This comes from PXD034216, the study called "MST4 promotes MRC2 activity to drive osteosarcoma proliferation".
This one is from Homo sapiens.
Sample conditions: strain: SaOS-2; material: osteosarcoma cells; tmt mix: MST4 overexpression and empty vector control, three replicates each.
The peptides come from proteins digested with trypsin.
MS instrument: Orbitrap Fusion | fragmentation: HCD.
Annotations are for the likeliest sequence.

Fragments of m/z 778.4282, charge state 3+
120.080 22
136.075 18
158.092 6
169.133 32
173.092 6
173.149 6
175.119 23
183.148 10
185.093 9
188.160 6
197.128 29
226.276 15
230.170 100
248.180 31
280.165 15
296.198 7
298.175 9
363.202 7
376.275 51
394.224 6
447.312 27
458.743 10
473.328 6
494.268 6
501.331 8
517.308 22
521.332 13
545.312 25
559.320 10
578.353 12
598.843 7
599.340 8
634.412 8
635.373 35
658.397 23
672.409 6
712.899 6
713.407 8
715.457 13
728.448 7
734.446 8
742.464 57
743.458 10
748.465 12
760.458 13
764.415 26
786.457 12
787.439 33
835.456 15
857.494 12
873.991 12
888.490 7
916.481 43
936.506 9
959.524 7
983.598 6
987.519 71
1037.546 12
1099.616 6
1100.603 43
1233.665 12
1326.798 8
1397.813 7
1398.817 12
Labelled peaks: 169.13 -> int(PV-CO); 173.09 -> int(TA); 197.13 -> int(PV); 230.17 -> cleaved tag; 280.17 -> int(PVT-H2O); 298.18 -> int(PVT); 376.28 -> y1; 447.31 -> y2; 545.31 -> b3; 578.35 -> y3; 635.37 -> y4; 658.40 -> b4; 764.42 -> y5; 787.44 -> b5; 835.46 -> y6; 888.49 -> a6; 916.48 -> b6; 936.51 -> y7; 959.52 -> a7; 987.52 -> b7; 1037.55 -> y8; 1100.60 -> b8; 1233.67 -> y10
Interpretation: (+229.16)-SVELEEALPVTTAEGMAK(+229.16)
Confidence: 99%
Monoisotopic mass: 2332.2602 Da
Precursor error: +1.1 ppm
Matched intensity: 57%
Protein match: Histone H1.10 (H1-10, Q92522)
Protein positions: 2-19
Protein's organism: Homo sapiens